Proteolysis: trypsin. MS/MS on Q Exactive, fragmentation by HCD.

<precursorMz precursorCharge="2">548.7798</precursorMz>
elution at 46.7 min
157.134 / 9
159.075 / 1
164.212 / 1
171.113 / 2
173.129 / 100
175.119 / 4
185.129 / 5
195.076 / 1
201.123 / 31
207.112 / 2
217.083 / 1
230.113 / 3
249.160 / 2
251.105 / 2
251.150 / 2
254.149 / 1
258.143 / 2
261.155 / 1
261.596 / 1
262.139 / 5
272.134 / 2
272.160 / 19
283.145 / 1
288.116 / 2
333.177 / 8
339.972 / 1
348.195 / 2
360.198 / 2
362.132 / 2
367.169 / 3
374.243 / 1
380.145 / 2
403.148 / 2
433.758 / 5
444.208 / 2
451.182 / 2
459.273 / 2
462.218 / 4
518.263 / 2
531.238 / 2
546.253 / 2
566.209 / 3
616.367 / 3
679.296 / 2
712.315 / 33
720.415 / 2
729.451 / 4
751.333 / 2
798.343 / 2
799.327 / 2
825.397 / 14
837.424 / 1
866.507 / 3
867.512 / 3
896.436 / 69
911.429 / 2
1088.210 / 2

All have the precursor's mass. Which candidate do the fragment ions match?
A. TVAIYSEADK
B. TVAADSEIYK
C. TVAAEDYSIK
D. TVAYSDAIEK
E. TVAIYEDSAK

A, which is TVAIYSEADK. Number of matched b and y ions: 8 for A, 4 for B, 4 for C, 4 for D and 5 for E.

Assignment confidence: very high
Fragment ions: 157.134 -> int. AI-CO, 171.113 -> int. VA, 173.129 -> a2+, 185.129 -> int. AI, 201.123 -> b2+, 217.083 -> int. SE, 251.105 -> int. YS, 254.149 -> b3-H2O+, 262.139 -> y2+, 272.160 -> b3+, 333.177 -> y3+, 348.195 -> int. AIY, 362.132 -> int. YSE-H2O, 380.145 -> int. YSE, 403.148 -> int. SEAD, 444.208 -> y4-H2O+, 451.182 -> int. YSEA, 462.218 -> y4+, 531.238 -> y5-H2O+, 712.315 -> y6+, 825.397 -> y7+, 896.436 -> y8+
Probably co-isolated: TQHLLENIK/2 at m/z 548.31, with 230.113 -> b2+, 367.169 -> b3+, 374.243 -> y3+, 616.367 -> y5+, 729.451 -> y6+, 866.507 -> y7+